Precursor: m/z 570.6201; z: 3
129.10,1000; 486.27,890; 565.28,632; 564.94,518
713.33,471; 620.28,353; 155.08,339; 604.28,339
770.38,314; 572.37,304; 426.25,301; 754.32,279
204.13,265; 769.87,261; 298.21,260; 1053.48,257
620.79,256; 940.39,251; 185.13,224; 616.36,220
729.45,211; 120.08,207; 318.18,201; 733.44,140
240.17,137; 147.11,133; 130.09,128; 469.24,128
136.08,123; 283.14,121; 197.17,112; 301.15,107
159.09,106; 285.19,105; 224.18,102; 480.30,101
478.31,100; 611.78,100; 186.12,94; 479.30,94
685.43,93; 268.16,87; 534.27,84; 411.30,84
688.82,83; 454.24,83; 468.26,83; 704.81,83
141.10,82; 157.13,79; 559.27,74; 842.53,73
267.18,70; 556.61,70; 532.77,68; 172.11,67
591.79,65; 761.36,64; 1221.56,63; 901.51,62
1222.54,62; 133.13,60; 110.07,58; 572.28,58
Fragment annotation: 147.11 y1, 204.13 y2, 318.18 y3, 486.27 y5, 301.15 y6^2+, 534.27 y9^2+, 713.33 y12^2+, 769.87 y13^2+, 172.11 b1, 285.19 b2, 129.10 y1-H2O, 130.09 y1-NH3, 186.12 y2-H2O, 469.24 y5-NH3, 1221.56 y11-H2O, 611.78 y11-NH3^2+, 704.81 y12-NH3^2+, 761.36 y13-NH3^2+, 267.18 b2-H2O, 268.16 b2-NH3, 454.24 b3-NH3, 604.28 b9-NH3^2+, 564.94 prec-NH3^3+, 283.14 int PAN, 120.08 imm(F), 136.08 imm(Y), 159.09 imm(W), 565.28 prec-NH3^3+ M+1, 770.38 y13^2+ M+1
Peptide call: [+43.0058]-KLWGDRYFDPANGK, 99%
Modified residues: carbamylation on the N-terminus
Elemental formula: C78H112N22O22
Theoretical neutral mass: 1708.8322 Da
Precursor mass error: +3.7 ppm
Order not fixed by the main ion series: W3-D5, R6-F8, P10-A11

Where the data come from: This one is from Homo sapiens. Recorded for this sample: extract: whole proteome; method: triplex SILAC (light/medium/heavy), basic reversed-phase fractionation, Q Exactive; silac mix: light DMSO, medium lenalidomide 1 uM, heavy lenalidomide 10 uM; fraction: 10. Enzyme used for proteolysis: trypsin. Fragmentation technique: HCD.